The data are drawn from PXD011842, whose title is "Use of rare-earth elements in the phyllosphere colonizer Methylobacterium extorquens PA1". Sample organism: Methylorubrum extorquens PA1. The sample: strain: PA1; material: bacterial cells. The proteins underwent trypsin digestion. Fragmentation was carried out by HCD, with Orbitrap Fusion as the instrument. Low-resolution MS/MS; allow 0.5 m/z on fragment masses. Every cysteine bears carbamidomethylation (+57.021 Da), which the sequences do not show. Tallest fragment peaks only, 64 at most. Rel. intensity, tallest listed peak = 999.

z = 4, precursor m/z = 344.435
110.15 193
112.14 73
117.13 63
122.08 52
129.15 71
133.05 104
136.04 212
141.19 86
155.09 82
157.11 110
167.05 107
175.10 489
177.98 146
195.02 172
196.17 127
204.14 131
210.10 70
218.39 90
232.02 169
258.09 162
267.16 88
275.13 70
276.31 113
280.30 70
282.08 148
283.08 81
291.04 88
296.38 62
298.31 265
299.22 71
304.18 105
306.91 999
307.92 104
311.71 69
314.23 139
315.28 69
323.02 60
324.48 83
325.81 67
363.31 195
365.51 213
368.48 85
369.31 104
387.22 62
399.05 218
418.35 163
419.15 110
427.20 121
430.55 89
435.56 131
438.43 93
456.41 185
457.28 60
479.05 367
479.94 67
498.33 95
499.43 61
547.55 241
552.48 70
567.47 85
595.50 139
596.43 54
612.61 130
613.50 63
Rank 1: SGHHCALPALRR (99%)
Modified residues: only the fixed ones
Elemental formula: C57H95N23O15S
Calculated mass: 1373.7099 Da
Share of listed intensity explained: 36%
Cleavages seen: 6 of 11
Measured neutral mass: 1373.711 Da
Residues whose order the peaks leave open: S1-H3, P8-R11
Peak assignments:
110.15 → imm H
117.13 → a2
175.10 → y1
210.10 → b4(2+)
282.08 → b3
306.91 → y5(2+)
325.81 → b6(2+)
363.31 → y6(2+)
399.05 → y7(2+)
479.05 → y8(2+)
498.33 → y4-NH3
547.55 → y9(2+)